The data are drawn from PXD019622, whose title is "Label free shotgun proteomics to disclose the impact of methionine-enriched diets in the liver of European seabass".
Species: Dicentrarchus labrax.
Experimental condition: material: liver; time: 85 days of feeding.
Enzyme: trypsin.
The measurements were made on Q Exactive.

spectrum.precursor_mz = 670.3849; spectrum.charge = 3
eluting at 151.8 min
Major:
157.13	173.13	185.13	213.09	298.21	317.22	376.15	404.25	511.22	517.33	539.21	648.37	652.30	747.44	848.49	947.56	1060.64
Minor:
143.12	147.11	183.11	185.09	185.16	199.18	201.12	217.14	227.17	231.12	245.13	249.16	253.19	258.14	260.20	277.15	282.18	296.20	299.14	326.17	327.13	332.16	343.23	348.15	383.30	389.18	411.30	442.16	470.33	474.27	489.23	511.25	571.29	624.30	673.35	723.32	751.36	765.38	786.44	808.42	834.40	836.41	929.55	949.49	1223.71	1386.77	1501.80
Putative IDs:
* ALLLPDYYLVTVMLSGIK (very high)
PTMs: none; Elemental formula: C96H157N19O25S; Theoretical neutral mass: 2008.1319 Da; Bond coverage: 16 of 17; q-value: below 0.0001; Taxon: Dicentrarchus labrax; Measured neutral mass: 2008.133 Da
Fragment ions: 147.11 -> y1+; 157.13 -> a2+; 173.13 -> int. VT-CO; 183.11 -> int. VT-H2O; 185.09 -> int. PD-CO; 185.13 -> b2+; 199.18 -> int. LL-CO; 201.12 -> int. VT; 213.09 -> int. PD; 217.14 -> int. ML-CO; 227.17 -> int. LL; 231.12 -> int. VM; 245.13 -> int. ML; 249.16 -> int. YL-CO; 258.14 -> int. LSG; 260.20 -> y2+; 277.15 -> int. YL; 298.21 -> b3+; 299.14 -> int. YY-CO; 317.22 -> y3+; 326.17 -> int. LPD; 327.13 -> int. YY; 332.16 -> int. TVM; 376.15 -> int. PDY; 383.30 -> a4+; 389.18 -> int. MLSG; 404.25 -> y4+; 411.30 -> b4+; 442.16 -> int. DYY; 489.23 -> int. LPDY; 517.33 -> y5+; 539.21 -> int. PDYY; 648.37 -> y6+; 652.30 -> int. PDYYL; 747.44 -> y7+; 751.36 -> int. PDYYLV; 786.44 -> b7+; 848.49 -> y8+; 929.55 -> y9-H2O+; 947.56 -> y9+; 1060.64 -> y10+; 1223.71 -> y11+; 1386.77 -> y12+; 1501.80 -> y13+